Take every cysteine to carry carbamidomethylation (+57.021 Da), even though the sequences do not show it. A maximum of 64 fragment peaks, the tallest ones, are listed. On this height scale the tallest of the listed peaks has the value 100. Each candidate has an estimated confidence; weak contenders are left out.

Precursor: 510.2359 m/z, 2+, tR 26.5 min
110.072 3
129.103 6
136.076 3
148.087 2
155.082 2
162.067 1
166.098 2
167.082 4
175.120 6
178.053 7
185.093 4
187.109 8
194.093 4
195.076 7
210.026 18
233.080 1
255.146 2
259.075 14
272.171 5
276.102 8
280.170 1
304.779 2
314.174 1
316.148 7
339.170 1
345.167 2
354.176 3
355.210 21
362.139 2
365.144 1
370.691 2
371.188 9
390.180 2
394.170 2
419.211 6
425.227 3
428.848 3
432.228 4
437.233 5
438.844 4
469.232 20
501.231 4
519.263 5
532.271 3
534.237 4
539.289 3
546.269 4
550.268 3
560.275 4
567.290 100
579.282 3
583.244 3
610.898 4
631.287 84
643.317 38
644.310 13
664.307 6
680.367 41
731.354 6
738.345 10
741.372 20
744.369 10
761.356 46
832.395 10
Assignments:
  175.120 y1 +R
  272.171 y2 +P
  419.211 y3 +M[Oxidation]
  534.237 y4 +D
  631.287 y5 +P
  316.148 y5^2
  744.369 y6 +I
  276.102 b2 +QM[Oxidation]
  255.146 y2-17
  355.210 y3-64
  567.290 y5-64
  259.075 b2-17
  501.231 parent-18^2
First choice: QM[Oxidation]IPDM[Oxidation]PR (99%)
Modifications: oxidation on M2 and oxidation on M6; Elemental formula: C41H70N12O14S2; Calculated monoisotopic mass: 1018.4576 Da; Mass error: -0.3 ppm; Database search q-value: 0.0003; From protein: SAM domain-containing protein (CHLRE_10g419950v5, A0A2K3D937); Position in protein: 444-451; Order not shown by the fragments: Q1-M2

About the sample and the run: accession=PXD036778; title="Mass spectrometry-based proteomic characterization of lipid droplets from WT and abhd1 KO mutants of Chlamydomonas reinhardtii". The biological material was derived from Chlamydomonas reinhardtii. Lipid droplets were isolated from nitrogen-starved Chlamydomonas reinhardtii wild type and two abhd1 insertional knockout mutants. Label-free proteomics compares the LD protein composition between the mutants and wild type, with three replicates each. The sample: material: isolated lipid droplets; treatment: nitrogen starvation; genotype: abhd1-2 knockout. Enzymatic digestion was performed using trypsin. Instrument: Q Exactive HF.